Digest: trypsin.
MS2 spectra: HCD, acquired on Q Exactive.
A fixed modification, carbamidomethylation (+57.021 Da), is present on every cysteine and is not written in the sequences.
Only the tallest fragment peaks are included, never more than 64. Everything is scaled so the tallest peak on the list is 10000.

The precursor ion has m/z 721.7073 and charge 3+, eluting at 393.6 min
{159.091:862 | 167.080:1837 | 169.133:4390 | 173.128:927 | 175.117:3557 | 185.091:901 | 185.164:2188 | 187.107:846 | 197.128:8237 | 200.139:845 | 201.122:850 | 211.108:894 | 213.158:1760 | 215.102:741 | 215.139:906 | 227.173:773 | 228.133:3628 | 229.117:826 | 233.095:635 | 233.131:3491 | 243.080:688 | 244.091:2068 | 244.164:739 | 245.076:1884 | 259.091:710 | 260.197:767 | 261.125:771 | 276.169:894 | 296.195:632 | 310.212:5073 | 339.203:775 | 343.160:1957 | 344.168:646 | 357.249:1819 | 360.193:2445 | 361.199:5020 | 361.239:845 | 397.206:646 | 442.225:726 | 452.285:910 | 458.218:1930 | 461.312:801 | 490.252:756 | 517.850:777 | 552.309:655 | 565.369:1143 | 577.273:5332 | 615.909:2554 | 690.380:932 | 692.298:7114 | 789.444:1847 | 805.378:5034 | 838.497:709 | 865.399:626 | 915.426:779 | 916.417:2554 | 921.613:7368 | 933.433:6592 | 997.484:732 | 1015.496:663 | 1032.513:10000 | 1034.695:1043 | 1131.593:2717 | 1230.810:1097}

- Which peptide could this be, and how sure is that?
  FKDVSLVDQVVQLDSEWR (almost certain, 99%)

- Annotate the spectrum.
  y8: 1032.513
y5: 692.298
y7: 933.433
y4: 577.273
y6: 805.378
y2: 361.199
internal-QV: 228.133
y1: 175.117
b10: 1131.593
y7-NH3: 916.417
internal-LV-CO: 185.164
internal-DQ: 244.091
internal-VDQ: 343.160
y7-H2O^2: 458.218
b7: 789.444
internal-LV: 213.158
b6: 690.380
internal-SL-CO: 173.128
b2: 276.169
imm(W): 159.091
internal-SL: 201.122
internal-VS: 187.107
internal-QV-CO: 200.139
internal-LD: 229.117
y7-H2O: 915.426
internal-DV: 215.102
internal-VDQV: 442.225
b9-NH3: 1015.496
y2-NH3: 344.168

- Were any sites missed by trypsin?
  1 missed, following K2.

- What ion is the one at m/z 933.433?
  The ion y7 accounts for m/z 933.433: the last 7 residues (QLDSEWR), charge 1+.

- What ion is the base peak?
  The peak at m/z 1032.513 belongs to y8, i.e. the last 8 residues (VQLDSEWR), charge 1+.